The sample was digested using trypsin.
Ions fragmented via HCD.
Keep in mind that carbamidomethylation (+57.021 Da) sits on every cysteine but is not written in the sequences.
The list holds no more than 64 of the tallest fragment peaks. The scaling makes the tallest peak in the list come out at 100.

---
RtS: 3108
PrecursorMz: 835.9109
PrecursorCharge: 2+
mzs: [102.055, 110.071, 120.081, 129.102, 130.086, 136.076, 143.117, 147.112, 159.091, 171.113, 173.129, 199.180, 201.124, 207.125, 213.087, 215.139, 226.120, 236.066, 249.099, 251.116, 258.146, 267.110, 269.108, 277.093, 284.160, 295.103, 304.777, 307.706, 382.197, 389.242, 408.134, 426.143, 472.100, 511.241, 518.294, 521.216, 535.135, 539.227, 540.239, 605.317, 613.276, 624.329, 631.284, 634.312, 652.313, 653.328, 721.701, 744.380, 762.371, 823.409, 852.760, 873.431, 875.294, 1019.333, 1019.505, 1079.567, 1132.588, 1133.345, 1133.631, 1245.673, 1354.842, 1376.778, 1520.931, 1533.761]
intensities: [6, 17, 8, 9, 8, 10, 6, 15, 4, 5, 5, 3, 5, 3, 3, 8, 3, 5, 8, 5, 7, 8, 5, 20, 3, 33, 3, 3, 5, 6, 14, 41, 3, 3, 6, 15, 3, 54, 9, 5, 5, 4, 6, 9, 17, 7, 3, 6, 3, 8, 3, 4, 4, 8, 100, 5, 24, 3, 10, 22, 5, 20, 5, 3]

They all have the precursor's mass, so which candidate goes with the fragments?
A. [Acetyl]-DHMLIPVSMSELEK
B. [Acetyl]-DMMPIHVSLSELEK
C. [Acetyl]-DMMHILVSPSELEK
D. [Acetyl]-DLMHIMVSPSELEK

A, namely [Acetyl]-DHMLIPVSMSELEK.

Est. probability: 0.99
Peak assignments: 102.055 imm E, 110.071 imm H, 129.102 y1-H2O, 130.086 y1-NH3, 147.112 y1, 258.146 y2-H2O, 267.110 a2, 269.108 int. HM, 277.093 b2-H2O, 284.160 int. PVS, 295.103 b2, 389.242 y3, 408.134 b3-H2O, 426.143 b3, 521.216 b4-H2O, 539.227 b4, 605.317 y5, 652.313 b5, 1019.505 y9, 1132.588 y10, 1245.673 y11